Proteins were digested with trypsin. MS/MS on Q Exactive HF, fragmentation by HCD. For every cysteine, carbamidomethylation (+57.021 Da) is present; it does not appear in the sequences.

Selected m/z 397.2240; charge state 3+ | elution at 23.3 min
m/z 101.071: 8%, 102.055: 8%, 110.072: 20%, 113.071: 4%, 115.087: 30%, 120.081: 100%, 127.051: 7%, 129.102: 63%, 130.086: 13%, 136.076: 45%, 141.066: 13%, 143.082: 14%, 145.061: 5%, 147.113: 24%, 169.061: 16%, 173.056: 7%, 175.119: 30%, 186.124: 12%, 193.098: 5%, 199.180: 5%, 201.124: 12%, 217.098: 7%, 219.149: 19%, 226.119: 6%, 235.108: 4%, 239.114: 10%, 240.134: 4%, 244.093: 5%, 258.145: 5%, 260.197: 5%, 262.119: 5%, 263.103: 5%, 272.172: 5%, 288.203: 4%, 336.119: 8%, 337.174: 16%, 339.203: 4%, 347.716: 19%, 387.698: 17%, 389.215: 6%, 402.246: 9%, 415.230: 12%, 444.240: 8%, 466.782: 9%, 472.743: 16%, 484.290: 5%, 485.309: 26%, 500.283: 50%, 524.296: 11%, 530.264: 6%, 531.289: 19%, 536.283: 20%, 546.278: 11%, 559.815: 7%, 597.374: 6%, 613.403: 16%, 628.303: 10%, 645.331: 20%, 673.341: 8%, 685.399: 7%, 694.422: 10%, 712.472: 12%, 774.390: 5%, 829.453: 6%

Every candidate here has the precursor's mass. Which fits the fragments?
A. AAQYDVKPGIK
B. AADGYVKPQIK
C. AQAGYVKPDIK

Best fit: B

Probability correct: 99%
Ions assigned: y1-H2O 129.102 | Y immonium 136.076 | a2 115.087 | y4 485.309 | y1 147.113 | y5 613.403 | b2 143.082 | y1-NH3 130.086 | y6 712.472 | y9++ 524.296 | y8++ 466.782 | int. DGY 336.119 | Q immonium 101.071 | y10++ 559.815 | int. ADG 244.093 | y2 260.197 | int. PQI 339.203
Probably mixed in: EGDLTHFNQK, charge 3, m/z 396.86; its peaks: y3 389.215 | y4 536.283 | y5 673.341 | y6 774.390